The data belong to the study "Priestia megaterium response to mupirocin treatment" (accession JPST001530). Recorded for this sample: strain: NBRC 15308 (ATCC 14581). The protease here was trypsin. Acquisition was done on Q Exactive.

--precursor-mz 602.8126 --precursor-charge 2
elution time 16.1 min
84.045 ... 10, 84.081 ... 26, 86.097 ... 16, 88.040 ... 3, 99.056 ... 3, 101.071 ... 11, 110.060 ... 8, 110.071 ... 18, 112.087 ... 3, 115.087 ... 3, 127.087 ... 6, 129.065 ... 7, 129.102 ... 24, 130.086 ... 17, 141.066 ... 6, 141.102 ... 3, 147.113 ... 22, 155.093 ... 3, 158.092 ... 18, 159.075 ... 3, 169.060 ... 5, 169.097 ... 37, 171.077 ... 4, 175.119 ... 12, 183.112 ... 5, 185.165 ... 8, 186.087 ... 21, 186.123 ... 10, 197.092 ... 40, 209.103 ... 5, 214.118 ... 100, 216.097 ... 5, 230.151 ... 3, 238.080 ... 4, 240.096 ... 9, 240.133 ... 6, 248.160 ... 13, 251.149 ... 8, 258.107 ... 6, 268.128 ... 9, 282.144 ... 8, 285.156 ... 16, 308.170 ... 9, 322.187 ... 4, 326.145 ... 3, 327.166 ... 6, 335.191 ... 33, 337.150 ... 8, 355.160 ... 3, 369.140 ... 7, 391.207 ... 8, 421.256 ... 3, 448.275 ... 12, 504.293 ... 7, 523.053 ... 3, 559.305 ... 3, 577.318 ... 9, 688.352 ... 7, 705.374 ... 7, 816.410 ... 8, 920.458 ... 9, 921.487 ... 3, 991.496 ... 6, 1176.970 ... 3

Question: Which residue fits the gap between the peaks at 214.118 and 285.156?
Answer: The gap comes to 71.038. The residue that fits is alanine (A), residue mass 71.037.

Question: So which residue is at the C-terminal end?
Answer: It is lysine (K).

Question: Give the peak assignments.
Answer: y1+ +K (147.113) | y2+ +T (248.160) | y3+ +S (335.191) | y4+ +L (448.275) | y5+ +E (577.318) | y6+ +Q (705.374) | y8+ +SQ (920.458) | y9+ +A (991.496) | b2+ +VN (214.118) | b3+ +A (285.156) | y1-H2O+ (129.102) | y1-NH3+ (130.086) | y2-H2O+ (230.151) | y5-H2O+ (559.305) | y6-NH3+ (688.352) | y7-NH3+ (816.410) | b2-NH3+ (197.092) | b3-NH3+ (268.128) | b4-NH3+ (355.160) | a2+ (186.123) | internal AS-H2O (141.066) | internal NA-CO (158.092) | internal AS (159.075) | internal NA (186.087) | internal SQ (216.097) | internal QE-H2O (240.096) | internal QE (258.107) | E-H2O immonium (84.045) | K-NH3 immonium (84.081) | L/I immonium (86.097) | Q immonium (101.071)

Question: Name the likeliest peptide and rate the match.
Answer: VNASQQELSTK [0.99]

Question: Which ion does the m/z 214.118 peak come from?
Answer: Identity of m/z 214.118: b2+ - the first 2 residues (VN), charge 1+.

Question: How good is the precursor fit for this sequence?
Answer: theoretical_mz=602.8120; error=+0.9 ppm.

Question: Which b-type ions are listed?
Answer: b2 and b3.

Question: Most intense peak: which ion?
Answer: The ion b2+ gives the peak at m/z 214.118; it corresponds to the first 2 residues (VN), charge 1+.